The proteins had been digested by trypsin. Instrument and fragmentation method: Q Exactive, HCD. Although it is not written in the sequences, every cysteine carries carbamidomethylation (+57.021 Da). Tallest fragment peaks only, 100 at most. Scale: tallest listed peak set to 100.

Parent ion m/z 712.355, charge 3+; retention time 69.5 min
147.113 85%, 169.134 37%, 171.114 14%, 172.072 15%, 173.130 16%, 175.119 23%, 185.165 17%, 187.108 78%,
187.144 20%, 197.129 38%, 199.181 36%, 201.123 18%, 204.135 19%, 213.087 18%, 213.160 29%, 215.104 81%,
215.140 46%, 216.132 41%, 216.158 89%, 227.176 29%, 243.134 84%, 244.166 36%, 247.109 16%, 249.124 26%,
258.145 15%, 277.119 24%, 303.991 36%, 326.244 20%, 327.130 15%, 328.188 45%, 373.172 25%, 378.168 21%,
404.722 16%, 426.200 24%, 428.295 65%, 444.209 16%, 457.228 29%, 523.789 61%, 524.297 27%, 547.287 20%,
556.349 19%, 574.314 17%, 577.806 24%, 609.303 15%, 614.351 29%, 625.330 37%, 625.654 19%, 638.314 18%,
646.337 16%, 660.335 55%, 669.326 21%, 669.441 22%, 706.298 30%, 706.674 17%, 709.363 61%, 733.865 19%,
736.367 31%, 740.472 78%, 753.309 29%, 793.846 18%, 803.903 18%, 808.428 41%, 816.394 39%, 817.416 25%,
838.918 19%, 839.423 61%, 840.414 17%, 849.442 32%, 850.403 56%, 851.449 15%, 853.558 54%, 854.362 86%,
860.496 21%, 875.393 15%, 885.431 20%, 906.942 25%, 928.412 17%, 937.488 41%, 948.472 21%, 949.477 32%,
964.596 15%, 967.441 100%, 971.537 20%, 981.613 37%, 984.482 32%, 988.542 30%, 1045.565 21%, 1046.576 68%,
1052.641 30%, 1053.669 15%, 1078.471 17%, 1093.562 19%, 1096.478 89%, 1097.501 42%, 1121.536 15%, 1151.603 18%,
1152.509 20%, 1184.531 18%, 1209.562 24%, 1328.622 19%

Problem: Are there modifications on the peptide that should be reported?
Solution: Yes, it bears deamidation on N9.

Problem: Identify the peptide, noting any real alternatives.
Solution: KYDYVFPEN[Deamidated]GLVAYRDGK [probable, 90%]

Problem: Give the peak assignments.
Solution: 147.113 [y1] | 204.135 [y2] | 709.363 [y6] | 808.428 [y7] | 404.722 [y7(2+)] | 1093.562 [y10] | 547.287 [y10(2+)] | 660.335 [y12(2+)] | 733.865 [y13(2+)] | 669.326 [b5] | 816.394 [b6] | 457.228 [b7(2+)] | 187.108 [y2-17] | 277.119 [b4-17(2+)] | 706.674 [precursor-17(3+)]

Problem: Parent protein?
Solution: Phosphomannomutase 2 (PMM2, Q3SZJ9), residues 63 to 80.

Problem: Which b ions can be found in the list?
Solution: b5, b6 and b7.

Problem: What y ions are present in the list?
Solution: y1, y2, y6, y7, y10, y12 and y13.

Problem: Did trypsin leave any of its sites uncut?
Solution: The chain stayed uncut after K1 and R15, which makes 2.